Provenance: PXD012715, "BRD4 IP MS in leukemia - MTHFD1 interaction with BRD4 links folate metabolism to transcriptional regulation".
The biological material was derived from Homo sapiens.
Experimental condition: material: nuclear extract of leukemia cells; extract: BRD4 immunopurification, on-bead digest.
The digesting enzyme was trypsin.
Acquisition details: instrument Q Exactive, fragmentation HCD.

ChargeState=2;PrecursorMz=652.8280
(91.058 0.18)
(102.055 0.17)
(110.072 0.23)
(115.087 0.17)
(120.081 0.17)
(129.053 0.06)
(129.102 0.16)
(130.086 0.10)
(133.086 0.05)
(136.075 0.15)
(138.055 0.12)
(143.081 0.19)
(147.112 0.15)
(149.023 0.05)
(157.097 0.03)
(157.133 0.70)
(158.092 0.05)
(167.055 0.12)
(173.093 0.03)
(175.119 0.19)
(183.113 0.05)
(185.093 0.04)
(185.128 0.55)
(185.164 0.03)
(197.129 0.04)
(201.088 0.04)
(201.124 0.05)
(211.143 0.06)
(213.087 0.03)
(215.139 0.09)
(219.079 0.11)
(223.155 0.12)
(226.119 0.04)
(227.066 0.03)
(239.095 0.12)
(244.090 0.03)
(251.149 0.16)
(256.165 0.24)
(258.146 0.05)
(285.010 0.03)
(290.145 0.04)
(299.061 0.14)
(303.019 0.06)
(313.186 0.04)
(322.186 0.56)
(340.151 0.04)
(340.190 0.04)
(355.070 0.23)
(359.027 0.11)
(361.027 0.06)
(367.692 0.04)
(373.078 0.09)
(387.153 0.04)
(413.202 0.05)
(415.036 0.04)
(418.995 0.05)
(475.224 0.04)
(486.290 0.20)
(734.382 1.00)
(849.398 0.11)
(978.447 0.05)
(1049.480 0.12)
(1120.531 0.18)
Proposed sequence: AIAAEDPSLDFR (confidence 99%)
Modified residues: none
Calculated mass: 1303.6408 Da
Mass error: +0.5 ppm
Matched intensity: 58%
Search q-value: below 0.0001
From protein: KAT8 regulatory NSL complex subunit 1 (KANSL1, Q7Z3B3)
Location: 53-64
Observed mass: 1303.641 Da
Residues the ladder does not order: A1-I2, P7-D10
Assigned peaks:
imm(E)	102.055
int AA-CO	115.087
imm(F)	120.081
int AA	143.081
int PS-CO	157.097
a2	157.133
y1-NH3	158.092
int AE-CO	173.093
y1	175.119
int SL-H2O	183.113
int PS	185.093
b2	185.128
int AE	201.088
int SL	201.124
int DP	213.087
b3	256.165
y2	322.186
y6(2+)	367.692
int AAED	387.153
int DPSL	413.202
y6	734.382
y7	849.398
y8	978.447
y9	1049.480
y10	1120.531